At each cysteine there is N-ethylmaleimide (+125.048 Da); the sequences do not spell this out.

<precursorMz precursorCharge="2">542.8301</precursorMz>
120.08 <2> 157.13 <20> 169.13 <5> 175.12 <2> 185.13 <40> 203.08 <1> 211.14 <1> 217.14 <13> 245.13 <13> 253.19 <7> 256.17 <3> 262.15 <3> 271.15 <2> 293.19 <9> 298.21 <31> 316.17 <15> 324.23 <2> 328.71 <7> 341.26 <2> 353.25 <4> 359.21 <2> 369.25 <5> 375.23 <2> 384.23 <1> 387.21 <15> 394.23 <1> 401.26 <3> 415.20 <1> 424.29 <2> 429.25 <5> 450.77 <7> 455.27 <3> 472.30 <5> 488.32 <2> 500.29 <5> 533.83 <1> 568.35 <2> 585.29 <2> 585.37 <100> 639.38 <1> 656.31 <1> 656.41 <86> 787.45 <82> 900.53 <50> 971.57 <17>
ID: LALMAPLLSR
Probability correct: 99%
Modifications: none | Elemental formula: C49H89N13O12S | Calculated mass: 1083.6474 Da | Error: -1.6 ppm | Cleavages seen: 9 of 9 | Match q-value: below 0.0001 | Neutral mass: 1083.646 Da | Termini: one end was not made by the enzyme | Order not shown by the fragments: none
Peaks accounted for: a2 at 157.13, y1 at 175.12, b2 at 185.13, int(MA) at 203.08, int(PL) at 211.14, int(LM-CO) at 217.14, int(LM) at 245.13, y2 at 262.15, y5++ at 293.19, b3 at 298.21, int(ALM) at 316.17, int(PLL) at 324.23, y6++ at 328.71, y3 at 375.23, int(ALMA) at 387.21, y7++ at 394.23, a4 at 401.26, b4 at 429.25, y8++ at 450.77, a5 at 472.30, y4 at 488.32, b5 at 500.29, prec-H2O++ at 533.83, y5-NH3 at 568.35, y5 at 585.37, y6-NH3 at 639.38, y6 at 656.41, y7 at 787.45, y8 at 900.53, y9 at 971.57

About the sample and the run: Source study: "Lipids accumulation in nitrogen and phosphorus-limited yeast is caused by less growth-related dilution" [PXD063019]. Species in the dataset: Yarrowia lipolytica and Rhodotorula toruloides. Experimental condition: strain: IFO0880; material: cells; method: label-free data-dependent acquisition, Orbitrap Fusion Lumos. Proteins were proteolysed with trypsin. Fragmentation: HCD.